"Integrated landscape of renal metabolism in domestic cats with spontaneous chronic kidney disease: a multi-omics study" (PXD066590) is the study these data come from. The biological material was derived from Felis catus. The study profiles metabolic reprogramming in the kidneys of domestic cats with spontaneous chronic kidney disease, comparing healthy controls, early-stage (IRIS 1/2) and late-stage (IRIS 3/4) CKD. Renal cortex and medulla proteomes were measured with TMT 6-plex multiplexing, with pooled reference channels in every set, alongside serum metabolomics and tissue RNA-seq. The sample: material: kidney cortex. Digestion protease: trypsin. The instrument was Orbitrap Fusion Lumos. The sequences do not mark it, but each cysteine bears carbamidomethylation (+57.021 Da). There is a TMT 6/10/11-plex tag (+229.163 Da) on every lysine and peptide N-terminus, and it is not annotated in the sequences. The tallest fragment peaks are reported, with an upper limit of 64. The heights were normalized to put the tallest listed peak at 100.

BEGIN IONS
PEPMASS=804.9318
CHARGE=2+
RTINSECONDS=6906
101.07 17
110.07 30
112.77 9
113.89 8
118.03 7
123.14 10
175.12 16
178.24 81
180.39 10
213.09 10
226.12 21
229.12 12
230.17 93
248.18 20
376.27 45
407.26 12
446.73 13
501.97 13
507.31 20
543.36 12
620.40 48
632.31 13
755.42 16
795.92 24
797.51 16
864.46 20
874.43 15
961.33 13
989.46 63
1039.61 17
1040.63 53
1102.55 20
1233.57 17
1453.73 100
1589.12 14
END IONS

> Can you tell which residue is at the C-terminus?
K, lysine.

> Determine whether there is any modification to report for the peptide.
No.

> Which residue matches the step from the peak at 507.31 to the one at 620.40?
Observed 113.09, residue mass 113.08, matched to leucine or isoleucine (L/I).

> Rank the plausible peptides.
  EGESLEDLMK, firm

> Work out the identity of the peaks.
376.27  y(1)
507.31  y(2)
620.40  y(3)
864.46  y(5)
632.31  b(4)
874.43  b(6)
989.46  b(7)
1102.55  b(8)
1233.57  b(9)
795.92  parent-H2O 2+
230.17  whole tag